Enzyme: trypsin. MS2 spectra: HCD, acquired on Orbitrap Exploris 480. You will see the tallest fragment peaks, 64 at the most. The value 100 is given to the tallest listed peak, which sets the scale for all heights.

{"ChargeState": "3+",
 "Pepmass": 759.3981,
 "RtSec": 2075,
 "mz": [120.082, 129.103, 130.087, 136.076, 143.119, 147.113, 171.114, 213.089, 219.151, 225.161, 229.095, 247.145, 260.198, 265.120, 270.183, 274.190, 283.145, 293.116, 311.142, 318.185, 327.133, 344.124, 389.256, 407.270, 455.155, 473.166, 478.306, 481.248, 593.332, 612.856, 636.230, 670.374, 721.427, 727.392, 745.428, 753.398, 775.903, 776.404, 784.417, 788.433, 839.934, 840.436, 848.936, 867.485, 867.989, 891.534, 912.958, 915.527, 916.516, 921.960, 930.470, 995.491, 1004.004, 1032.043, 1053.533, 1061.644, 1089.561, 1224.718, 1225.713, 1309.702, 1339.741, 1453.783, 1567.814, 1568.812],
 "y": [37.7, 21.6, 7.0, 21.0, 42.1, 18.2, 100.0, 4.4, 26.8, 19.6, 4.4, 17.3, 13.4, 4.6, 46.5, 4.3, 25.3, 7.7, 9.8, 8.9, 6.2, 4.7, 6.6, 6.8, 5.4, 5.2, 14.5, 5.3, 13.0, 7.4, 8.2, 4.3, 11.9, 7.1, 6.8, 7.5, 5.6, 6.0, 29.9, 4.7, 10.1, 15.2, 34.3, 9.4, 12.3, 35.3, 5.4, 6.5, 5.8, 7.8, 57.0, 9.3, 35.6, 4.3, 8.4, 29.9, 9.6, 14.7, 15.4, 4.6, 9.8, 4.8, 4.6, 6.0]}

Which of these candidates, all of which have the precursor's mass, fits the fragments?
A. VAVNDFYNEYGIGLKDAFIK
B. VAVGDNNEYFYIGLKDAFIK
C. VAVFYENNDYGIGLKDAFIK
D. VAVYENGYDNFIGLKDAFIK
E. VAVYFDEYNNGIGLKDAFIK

C

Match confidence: near certain, 99%
Peak labels:
- 171.114: b2
- 930.470: y16++
- 270.183: b3
- 143.119: a2
- 120.082: Imm-F
- 1004.004: y17++
- 891.534: y8
- 848.936: y15++
- 784.417: y14++
- 1061.644: y10
- 219.151: int VF-CO
- 283.145: int FY-CO
- 129.103: y1-H2O
- 136.076: Imm-Y
- 147.113: y1
- 247.145: int VF
- 1225.713: y11 13C
- 840.436: y15-H2O++ 13C
- 1224.718: y11
- 478.306: y4
- 260.198: y2
- 593.332: y5
- 721.427: y6
- 839.934: y15-H2O++
- 311.142: int FY
- 1339.741: y12
- 995.491: y17-NH3++
- 318.185: int AVF
- 1053.533: y18++
- 921.960: y16-NH3++
- 293.116: int YE
- 753.398: precursor-H2O+++
- 612.856: y11++
- 727.392: y13++
- 130.087: y1-NH3
- 407.270: y3
- 389.256: y3-H2O
- 776.404: y14-NH3++ 13C
- 1568.812: y14 13C
- 775.903: y14-NH3++
- 481.248: int AVFY
- 473.166: int ENND
- 1453.783: y13
- 344.124: int NND
- 1567.814: y14
- 265.120: int YE-CO
- 229.095: int NN
- 670.374: y12++